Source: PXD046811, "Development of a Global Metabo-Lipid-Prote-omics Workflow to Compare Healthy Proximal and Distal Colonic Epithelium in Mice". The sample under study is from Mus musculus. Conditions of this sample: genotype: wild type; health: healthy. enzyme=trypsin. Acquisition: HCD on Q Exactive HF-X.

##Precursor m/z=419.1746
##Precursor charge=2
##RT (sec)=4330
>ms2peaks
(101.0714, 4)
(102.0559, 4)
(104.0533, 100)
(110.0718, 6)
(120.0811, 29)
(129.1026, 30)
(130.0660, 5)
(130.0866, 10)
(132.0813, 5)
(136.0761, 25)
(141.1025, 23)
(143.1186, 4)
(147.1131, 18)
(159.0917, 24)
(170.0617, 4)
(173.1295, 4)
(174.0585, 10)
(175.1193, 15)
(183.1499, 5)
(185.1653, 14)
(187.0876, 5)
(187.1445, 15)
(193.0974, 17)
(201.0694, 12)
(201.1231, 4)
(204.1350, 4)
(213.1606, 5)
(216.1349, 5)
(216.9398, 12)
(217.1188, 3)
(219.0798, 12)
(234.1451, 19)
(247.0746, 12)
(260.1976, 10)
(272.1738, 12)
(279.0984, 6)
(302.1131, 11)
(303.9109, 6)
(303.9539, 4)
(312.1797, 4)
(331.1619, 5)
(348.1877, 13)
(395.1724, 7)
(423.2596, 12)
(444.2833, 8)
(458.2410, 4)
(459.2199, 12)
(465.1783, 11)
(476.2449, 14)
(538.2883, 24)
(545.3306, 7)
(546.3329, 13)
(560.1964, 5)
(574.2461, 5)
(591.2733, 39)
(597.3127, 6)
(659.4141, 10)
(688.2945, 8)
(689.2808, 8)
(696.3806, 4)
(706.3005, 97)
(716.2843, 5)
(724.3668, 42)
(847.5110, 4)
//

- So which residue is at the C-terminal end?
  K (lysine).

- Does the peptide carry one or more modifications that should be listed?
  Nope.

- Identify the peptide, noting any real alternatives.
  MDDQNSK, 99%

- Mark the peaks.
  104.0533 is M immonium, 706.3005 is y6, 591.2733 is y5, 129.1026 is y1-H2O, 234.1451 is y2, 147.1131 is y1, 476.2449 is y4, 348.1877 is y3, 247.0746 is b2, 459.2199 is y4-NH3, 219.0798 is a2, 130.0866 is y1-NH3, 688.2945 is y6-H2O, 216.1349 is y2-H2O, 574.2461 is y5-NH3, 331.1619 is y3-NH3, 101.0714 is Q immonium, 217.1188 is y2-NH3